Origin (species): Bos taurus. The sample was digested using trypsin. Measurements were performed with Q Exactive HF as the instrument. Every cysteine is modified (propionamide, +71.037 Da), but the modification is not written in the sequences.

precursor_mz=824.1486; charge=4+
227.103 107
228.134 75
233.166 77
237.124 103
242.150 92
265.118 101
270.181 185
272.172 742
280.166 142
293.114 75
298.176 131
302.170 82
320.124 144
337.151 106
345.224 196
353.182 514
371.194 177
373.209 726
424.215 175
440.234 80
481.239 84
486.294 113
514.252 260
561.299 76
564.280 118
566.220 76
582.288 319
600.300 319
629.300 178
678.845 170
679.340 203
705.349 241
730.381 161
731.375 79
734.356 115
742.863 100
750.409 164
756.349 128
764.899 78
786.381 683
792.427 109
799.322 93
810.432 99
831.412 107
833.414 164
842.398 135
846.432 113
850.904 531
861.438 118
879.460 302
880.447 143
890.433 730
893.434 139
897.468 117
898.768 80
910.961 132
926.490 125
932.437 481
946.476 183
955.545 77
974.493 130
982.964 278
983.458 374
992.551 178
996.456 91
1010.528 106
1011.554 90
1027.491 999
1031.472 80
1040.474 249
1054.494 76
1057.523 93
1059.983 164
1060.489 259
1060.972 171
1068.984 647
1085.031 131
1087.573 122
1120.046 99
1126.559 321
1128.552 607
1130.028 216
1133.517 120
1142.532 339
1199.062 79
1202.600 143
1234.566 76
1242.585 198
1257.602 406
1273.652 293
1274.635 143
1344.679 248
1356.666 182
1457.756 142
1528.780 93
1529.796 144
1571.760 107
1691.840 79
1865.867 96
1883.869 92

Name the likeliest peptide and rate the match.
ELQAGTPLSLFGDTYESQVMVHGQGSSEGLR (99%)

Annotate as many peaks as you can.
228.134 int. QV, 237.124 int. TY-CO, 242.150 int. LQ, 265.118 int. TY, 280.166 int. PLS-H2O, 293.114 int. YE, 298.176 int. PLS, 320.124 int. FGD, 345.224 y3+, 353.182 y7++, 371.194 b3+, 424.215 b4-H2O+, 481.239 b5-H2O+, 514.252 y10++, 561.299 y5+, 582.288 b6-H2O+, 600.300 b6+, 629.300 y12++, 678.845 y13++, 679.340 b7-H2O+, 705.349 y7+, 734.356 y14-NH3++, 742.863 y14++, 786.381 y15++, 792.427 b8-H2O+, 810.432 b8+, 833.414 y8+, 842.398 y16-NH3++, 850.904 y16++, 879.460 b9-H2O+, 880.447 b9-NH3+, 890.433 y9+, 897.468 b9+, 898.768 y25+++, 932.437 y17++, 982.964 y18++, 983.458 y18++ M+1, 992.551 b10-H2O+, 1027.491 y10+, 1031.472 y19-H2O++, 1040.474 y19++, 1059.983 y20-H2O++, 1060.489 y20-H2O++ M+1, 1068.984 y20++, 1126.559 y11+, 1133.517 y21-H2O++, 1142.532 y21++, 1199.062 y22++, 1242.585 y23++, 1257.602 y12+, 1356.666 y13+, 1571.760 y15+

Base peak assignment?
The signal at m/z 1027.491 is annotated y10+: the last 10 residues (HGQGSSEGLR), charge 1+.

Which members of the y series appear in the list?
y3, y5, y7, y8, y9, y10, y11, y12, y13, y14, y15, y16, y17, y18, y19, y20, y21, y22, y23 and y25.

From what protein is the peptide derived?
3-hydroxyanthranilate 3,4-dioxygenase (HAAO, Q0VCA8), residues 193 to 223.

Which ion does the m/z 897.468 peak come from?
m/z 897.468 corresponds to b9+, i.e. the first 9 residues (ELQAGTPLS), charge 1+.